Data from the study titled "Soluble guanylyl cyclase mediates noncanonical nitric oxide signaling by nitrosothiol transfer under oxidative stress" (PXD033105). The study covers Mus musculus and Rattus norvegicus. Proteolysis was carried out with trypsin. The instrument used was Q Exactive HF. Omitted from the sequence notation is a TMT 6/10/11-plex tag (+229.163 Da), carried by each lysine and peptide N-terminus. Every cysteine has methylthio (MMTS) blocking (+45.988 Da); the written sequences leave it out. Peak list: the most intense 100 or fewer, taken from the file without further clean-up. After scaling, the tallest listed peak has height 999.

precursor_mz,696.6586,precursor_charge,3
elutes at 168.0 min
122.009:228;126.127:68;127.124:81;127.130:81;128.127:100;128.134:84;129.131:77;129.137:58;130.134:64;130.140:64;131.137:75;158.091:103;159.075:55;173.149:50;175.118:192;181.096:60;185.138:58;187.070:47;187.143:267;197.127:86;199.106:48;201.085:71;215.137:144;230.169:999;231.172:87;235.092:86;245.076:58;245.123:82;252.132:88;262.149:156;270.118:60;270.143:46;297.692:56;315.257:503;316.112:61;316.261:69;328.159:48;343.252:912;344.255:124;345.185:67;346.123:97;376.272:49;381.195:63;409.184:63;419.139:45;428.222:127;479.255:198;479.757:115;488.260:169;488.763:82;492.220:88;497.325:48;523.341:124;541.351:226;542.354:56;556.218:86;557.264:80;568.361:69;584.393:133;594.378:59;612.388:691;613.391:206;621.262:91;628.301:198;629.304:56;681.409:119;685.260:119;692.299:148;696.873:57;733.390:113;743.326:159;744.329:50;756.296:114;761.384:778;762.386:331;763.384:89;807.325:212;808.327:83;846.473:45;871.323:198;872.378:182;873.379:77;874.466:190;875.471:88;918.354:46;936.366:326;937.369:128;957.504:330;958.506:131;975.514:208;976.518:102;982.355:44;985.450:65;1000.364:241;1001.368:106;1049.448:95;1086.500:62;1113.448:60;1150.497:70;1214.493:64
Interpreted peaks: y1 (175.118) | y2 (262.149) | y3 (409.184) | y4 (556.218) | y5 (685.260) | y6 (756.296) | y7 (871.323) | y8 (1000.364) | y9 (1113.448) | y10 (1214.493) | b1 (343.252) | b3 (541.351) | b4 (612.388) | b5 (761.384) | b6 (874.466) | b7 (975.514) | y1-NH3 (158.091) | y2-NH3 (245.123) | y3-CH4SO (345.185) | y4-CH4SO (492.220) | y5-CH4SO (621.262) | y6-CH4SO (692.299) | y7-CH4SO (807.325) | y8-CH4SO (936.366) | y8-H2O (982.355) | y9-CH4SO (1049.448) | y10-CH4SO (1150.497) | b3-H2O (523.341) | b4-H2O (594.378) | b7-H2O (957.504) | a1 (315.257) | a4 (584.393) | a5 (733.390) | a6 (846.473) | internal-DA-CO (159.075) | internal-PT-H2O (181.096) | internal-DA (187.070) | internal-IT-CO (187.143) | internal-IT-H2O (197.127) | internal-PT (199.106) | internal-AE (201.085) | internal-IT (215.137) | internal-ED (245.076) | internal-PTA-H2O (252.132) | internal-PTA (270.143) | internal-EDA (316.112) | internal-PTAC (419.139) | whole tag (230.169) | reporter (126.127) | reporter (127.124) | reporter (127.130) | reporter (128.127) | reporter (128.134) | reporter (129.131) | reporter (129.137) | reporter (130.134) | reporter (130.140) | reporter (131.137) | whole tag M+1 (231.172) | a1 M+1 (316.261) | b1 M+1 (344.255) | b3 M+1 (542.354) | b4 M+1 (613.391) | b5 M+1 (762.386) | b5 M+2 (763.384) | y7-CH4SO M+1 (808.327) | b6 M+1 (875.471) | y8-CH4SO M+1 (937.369) | b7-H2O M+1 (958.506) | b7 M+1 (976.518) | y8 M+1 (1001.368)
Candidate: IPTACITIEDAEM(ox)M(ox)SR, 99%
Molecular formula: C82[13C]4H147N20[15N]O30S4
Monoisotopic mass: 2086.9610 Da
Error: -3.4 ppm
Bond coverage: 14 of 15
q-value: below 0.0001
Neutral mass: 2086.954 Da
Order taken from the database: P2-T3